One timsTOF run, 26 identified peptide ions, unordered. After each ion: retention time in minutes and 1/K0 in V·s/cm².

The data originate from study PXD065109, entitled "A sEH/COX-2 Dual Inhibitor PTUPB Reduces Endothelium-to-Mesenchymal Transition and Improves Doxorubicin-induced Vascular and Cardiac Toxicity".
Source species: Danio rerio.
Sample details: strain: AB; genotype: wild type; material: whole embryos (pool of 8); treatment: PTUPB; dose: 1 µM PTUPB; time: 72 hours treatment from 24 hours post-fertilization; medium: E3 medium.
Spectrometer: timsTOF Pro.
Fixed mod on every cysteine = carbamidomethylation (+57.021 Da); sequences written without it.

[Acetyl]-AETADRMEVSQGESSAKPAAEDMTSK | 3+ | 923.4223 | 56.5 min | 0.950
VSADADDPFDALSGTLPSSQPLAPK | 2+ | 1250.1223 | 65.2 min | 1.247
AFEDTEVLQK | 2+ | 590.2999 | 49.9 min | 0.879
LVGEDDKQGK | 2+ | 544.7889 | 16.0 min | 0.842
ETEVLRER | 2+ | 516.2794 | 20.5 min | 0.827
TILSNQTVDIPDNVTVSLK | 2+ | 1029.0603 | 62.1 min | 1.152
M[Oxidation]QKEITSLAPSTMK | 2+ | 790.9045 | 62.7 min | 1.037
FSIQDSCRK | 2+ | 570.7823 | 23.4 min | 0.860
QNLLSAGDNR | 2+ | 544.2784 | 25.9 min | 0.856
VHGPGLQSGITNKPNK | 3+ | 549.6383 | 23.2 min | 0.831
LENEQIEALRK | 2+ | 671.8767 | 27.5 min | 0.952
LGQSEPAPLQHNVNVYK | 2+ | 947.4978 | 62.8 min | 1.142
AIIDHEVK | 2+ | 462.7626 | 22.1 min | 0.807
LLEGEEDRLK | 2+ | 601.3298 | 26.8 min | 0.920
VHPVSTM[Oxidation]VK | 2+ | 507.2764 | 19.3 min | 0.854
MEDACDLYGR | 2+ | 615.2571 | 28.0 min | 0.880
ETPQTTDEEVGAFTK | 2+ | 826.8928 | 44.6 min | 1.010
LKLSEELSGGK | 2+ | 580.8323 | 29.3 min | 0.889
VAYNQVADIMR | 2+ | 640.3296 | 57.5 min | 0.897
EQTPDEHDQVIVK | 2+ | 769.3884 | 24.1 min | 1.029
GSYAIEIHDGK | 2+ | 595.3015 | 27.0 min | 0.900
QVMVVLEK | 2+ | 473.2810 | 33.8 min | 0.823
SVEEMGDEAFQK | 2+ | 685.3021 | 47.0 min | 0.919
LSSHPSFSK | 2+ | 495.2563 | 21.3 min | 0.806
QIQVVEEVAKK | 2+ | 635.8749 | 28.9 min | 0.919
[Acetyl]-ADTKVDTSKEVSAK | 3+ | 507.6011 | 21.8 min | 0.764